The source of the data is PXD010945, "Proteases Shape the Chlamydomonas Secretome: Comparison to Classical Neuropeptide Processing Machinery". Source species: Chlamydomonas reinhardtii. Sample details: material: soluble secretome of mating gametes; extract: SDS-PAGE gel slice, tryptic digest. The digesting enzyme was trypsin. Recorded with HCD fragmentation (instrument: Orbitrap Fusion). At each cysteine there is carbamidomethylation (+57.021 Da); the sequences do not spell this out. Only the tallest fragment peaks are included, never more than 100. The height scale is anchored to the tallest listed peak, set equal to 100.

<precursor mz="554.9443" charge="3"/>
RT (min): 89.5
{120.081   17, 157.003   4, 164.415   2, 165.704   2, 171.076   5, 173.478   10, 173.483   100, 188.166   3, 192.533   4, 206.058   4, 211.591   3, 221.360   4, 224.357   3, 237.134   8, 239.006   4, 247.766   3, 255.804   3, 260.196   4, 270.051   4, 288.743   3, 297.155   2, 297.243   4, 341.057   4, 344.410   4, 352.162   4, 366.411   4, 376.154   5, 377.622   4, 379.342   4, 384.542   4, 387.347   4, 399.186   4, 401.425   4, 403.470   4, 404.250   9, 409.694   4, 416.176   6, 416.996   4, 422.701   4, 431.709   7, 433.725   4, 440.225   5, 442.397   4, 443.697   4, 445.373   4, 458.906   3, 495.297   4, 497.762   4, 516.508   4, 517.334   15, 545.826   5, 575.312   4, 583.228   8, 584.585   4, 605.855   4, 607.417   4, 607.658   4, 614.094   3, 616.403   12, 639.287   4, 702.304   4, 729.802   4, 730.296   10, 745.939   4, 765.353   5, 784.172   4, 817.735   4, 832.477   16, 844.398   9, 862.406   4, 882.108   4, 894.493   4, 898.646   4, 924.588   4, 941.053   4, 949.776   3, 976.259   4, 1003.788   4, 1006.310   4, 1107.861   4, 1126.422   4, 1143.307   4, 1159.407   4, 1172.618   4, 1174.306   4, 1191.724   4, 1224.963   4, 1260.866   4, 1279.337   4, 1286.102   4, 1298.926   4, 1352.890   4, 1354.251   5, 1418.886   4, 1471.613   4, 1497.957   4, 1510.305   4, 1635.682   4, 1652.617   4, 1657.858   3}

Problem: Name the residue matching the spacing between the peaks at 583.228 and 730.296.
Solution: Gap: 147.068 | Match: phenylalanine (F) | Residue mass: 147.068

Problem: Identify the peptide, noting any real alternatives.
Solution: VHDACFTSEVLGSLK
Probability correct: 0.99
Could also be: none found

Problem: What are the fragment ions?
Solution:
260.196	y2 +LK
404.250	y4 +GS
517.334	y5 +L
616.403	y6 +V
832.477	y8 +SE
237.134	b2 +VH
352.162	b3 +D
583.228	b5 +AC
730.296	b6 +F
416.176	b7++ +T
702.304	a6
120.081	immonium F

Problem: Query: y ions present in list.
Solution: y2, y4, y5, y6 and y8.

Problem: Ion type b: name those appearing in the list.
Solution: b2, b3, b5, b6 and b7.

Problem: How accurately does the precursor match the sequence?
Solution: Calculation gives m/z 554.9434, hence an error of +1.7 ppm.

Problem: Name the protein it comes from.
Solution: GTP cyclohydrolase II (CHLRE_09g393900v5, A0A2K3DDB1), residues 134 to 148.